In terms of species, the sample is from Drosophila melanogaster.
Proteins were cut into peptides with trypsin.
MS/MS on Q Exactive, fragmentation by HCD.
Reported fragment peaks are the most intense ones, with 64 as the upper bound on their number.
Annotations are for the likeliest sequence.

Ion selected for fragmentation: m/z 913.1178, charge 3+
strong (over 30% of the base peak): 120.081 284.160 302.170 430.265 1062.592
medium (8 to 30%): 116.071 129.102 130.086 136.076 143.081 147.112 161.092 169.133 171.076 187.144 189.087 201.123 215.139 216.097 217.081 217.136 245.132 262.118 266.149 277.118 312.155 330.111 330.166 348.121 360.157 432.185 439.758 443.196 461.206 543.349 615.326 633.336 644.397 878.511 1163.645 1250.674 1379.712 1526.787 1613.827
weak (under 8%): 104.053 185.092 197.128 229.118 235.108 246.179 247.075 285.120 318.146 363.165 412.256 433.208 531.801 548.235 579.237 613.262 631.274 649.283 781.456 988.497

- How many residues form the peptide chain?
  25 residues in total.

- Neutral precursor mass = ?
  Evaluating 3 × (m/z − 1.00728) gives 2736.332 Da.

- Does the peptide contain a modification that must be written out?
  The answer is no.

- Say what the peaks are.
  104.053 = imm. M; 120.081 = imm. F; 129.102 = y1-H2O; 130.086 = y1-NH3; 147.112 = y1; 161.092 = a2; 171.076 = b2-H2O; 185.092 = internal-PS; 187.144 = internal-TL-CO; 189.087 = b2; 197.128 = internal-TL-H2O; 215.139 = internal-TL; 216.097 = internal-NT; 217.081 = internal-DT; 217.136 = internal-LM-CO; 235.108 = internal-SF; 245.132 = internal-LM; 246.179 = y2; 247.075 = internal-MD; 262.118 = internal-FN; 277.118 = internal-FE; 284.160 = b3-H2O; 302.170 = b3; 312.155 = internal-DTL-H2O; 330.111 = internal-MDT-H2O; 330.166 = internal-DTL; 348.121 = internal-MDT; 360.157 = internal-LMD; 363.165 = internal-FNT; 412.256 = y4-H2O; 430.265 = y4; 433.208 = b4; 439.758 = y8(2+); 461.206 = internal-TLMD; 531.801 = y10(2+); 543.349 = y5; 548.235 = b5; 631.274 = b6-H2O; 633.336 = internal-PSPHTL; 644.397 = y6; 649.283 = b6; 781.456 = y7; 878.511 = y8; 988.497 = y18(2+); 1062.592 = y10; 1163.645 = y11; 1250.674 = y12; 1379.712 = y13; 1526.787 = y14; 1613.827 = y15

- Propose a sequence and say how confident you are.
  STLMDTLFNTSFESTPSPHTLPSVK, probability 99%